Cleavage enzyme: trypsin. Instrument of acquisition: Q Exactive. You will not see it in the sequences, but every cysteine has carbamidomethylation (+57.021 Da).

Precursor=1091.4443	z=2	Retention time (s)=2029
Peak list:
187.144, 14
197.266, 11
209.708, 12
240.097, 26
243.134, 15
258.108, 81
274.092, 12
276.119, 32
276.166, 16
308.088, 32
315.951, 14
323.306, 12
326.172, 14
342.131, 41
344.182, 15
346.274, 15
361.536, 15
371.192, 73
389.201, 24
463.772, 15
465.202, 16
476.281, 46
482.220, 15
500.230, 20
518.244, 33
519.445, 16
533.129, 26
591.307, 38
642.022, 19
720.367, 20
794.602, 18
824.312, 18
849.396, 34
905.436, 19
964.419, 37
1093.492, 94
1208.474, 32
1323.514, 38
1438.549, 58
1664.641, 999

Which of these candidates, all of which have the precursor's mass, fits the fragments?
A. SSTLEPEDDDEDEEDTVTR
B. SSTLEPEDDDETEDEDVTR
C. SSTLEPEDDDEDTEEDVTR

Option: A; peptide: SSTLEPEDDDEDEEDTVTR.

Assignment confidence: near certain
Interpreted peaks:
- 243.134: LE internal
- 258.108: b3-18
- 276.119: b3
- 276.166: y2
- 326.172: TLE-18 internal
- 342.131: PED internal
- 344.182: TLE internal
- 371.192: b4-18
- 389.201: b4
- 476.281: y4
- 500.230: b5-18
- 518.244: b5
- 591.307: y5
- 824.312: y14-17(2+)
- 849.396: y7
- 964.419: y8
- 1208.474: y10
- 1323.514: y11
- 1438.549: y12
- 1664.641: y14